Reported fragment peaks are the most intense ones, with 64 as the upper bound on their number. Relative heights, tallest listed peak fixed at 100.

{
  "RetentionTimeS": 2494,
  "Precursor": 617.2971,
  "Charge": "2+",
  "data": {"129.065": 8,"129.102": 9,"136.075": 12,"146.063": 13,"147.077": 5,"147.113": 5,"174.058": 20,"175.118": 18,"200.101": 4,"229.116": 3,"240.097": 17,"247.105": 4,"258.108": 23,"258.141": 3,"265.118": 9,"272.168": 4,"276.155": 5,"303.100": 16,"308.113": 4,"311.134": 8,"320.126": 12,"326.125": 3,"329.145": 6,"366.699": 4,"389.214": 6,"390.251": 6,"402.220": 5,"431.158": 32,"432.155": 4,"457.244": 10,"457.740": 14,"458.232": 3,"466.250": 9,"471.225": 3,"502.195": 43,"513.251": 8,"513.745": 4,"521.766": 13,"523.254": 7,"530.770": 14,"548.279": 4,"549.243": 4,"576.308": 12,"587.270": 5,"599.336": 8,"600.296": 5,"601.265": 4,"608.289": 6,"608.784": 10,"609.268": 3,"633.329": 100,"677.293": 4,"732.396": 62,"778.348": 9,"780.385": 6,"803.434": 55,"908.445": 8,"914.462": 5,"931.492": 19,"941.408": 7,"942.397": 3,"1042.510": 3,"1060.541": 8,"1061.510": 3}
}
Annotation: 175.118 is y1 +R; 576.308 is y5; 633.329 is y6 +G; 732.396 is y7 +V; 366.699 is y7²⁺; 803.434 is y8 +A; 402.220 is y8²⁺; 931.492 is y9 +Q; 466.250 is y9²⁺; 1060.541 is y10 +E; 530.770 is y10²⁺; 174.058 is b1 +[Acetyl]-M; 303.100 is b2 +E; 431.158 is b3 +Q; 502.195 is b4 +A; 601.265 is b5 +V; 914.462 is y9-NH3; 457.244 is y9-H2O²⁺; 457.740 is y9-NH3²⁺; 521.766 is y10-H2O²⁺; 146.063 is a1; 608.289 is prec-H2O²⁺; 608.784 is prec-NH3²⁺; 200.101 is internal-QA; 240.097 is internal-EQ-H2O; 258.108 is internal-EQ; 311.134 is internal-EQA-H2O; 329.145 is internal-EQA
Likeliest peptide: [Acetyl]-MEQAVGGESKR
Conf.: 0.99
Modifications: acetylation on the N-terminus
Calculated mass: 1232.5819 Da
Error: -1.9 ppm
Share of listed intensity explained: 74%
Bonds covered: 7 of 10
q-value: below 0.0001
Neutral mass: 1232.580 Da
Order taken from the database: G7-K10

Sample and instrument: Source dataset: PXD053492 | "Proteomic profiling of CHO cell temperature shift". The sample is from Cricetulus griseus. Sample conditions: strain: CHO-K1 (monoclonal antibody producing); material: cells; medium: SFM-II; treatment: temperature shift to 31 °C. The proteins were cleaved with trypsin. Instrument = Orbitrap Eclipse; fragmentation = HCD.